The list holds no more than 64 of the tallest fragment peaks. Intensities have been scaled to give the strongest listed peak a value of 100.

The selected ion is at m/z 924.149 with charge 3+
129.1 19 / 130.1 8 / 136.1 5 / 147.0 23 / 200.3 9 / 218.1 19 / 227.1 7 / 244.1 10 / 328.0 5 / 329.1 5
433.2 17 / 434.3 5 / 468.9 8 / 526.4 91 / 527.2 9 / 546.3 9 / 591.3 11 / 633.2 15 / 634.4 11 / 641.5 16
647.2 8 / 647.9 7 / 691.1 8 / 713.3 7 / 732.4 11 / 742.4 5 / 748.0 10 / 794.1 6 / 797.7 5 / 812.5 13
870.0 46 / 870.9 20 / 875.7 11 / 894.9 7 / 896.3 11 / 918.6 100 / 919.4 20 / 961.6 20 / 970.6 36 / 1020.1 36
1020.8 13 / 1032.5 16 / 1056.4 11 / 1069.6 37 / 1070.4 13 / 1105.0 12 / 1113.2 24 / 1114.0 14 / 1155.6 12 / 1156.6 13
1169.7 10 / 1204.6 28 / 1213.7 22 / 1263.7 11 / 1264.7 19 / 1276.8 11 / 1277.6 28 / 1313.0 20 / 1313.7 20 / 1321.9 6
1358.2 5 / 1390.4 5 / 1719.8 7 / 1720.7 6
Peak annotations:
y1-H2O	129.1
y1	147.0
y2	218.1
b2-NH3	227.1
b2	244.1
y3-NH3	329.1
y4	433.2
y4 isotope	434.3
b8++	468.9
b9++	526.4
y5	546.3
b10++	591.3
y6	633.2
b17+++	647.2
b12++	691.1
b19+++	713.3
y7	732.4
b20+++	742.4
b13++	748.0
b14++	812.5
b15++	870.0
b24+++	875.7
b17-H2O++	961.6
b17++	970.6
b18++	1020.1
y10	1032.5
b19++	1069.6
b20++	1113.2
b21++	1169.7
b22-NH3++ or b22-H2O++	1204.6
b23++	1277.6
b24++	1313.0
y16	1719.8
y16 isotope	1720.7
Hits:
1. SRPNRLIVDESINEDNSVVSLSQAK [0.99]
Modifications: none; Theoretical neutral mass: 2769.4257 Da; Explained intensity: 60%; Bond coverage: 15 of 24; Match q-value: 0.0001; Order not fixed by the main ion series: S1-R2, P3-V8, S11-I12, N16-S17, S22-Q23

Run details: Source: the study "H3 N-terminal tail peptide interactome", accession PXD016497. Derived from Xenopus laevis. The study asks why the histone variant H3.3, and in particular its serine 31, is required for Xenopus gastrulation. Biotinylated H3.3 N-terminal tail peptides (wild type, S31A, phospho-mimic S31D) were used as baits in pull-downs from interphase or mitotic Xenopus egg extracts to identify proteins attracted or repelled by the S31 change. Conditions of this sample: material: egg extract; extract: biotinylated H3.3 N-terminal tail peptide pull-down, streptavidin beads. Enzyme used for proteolysis: trypsin. Measured on Orbitrap Fusion (HCD). Fragment m/z values are accurate only to about 0.5.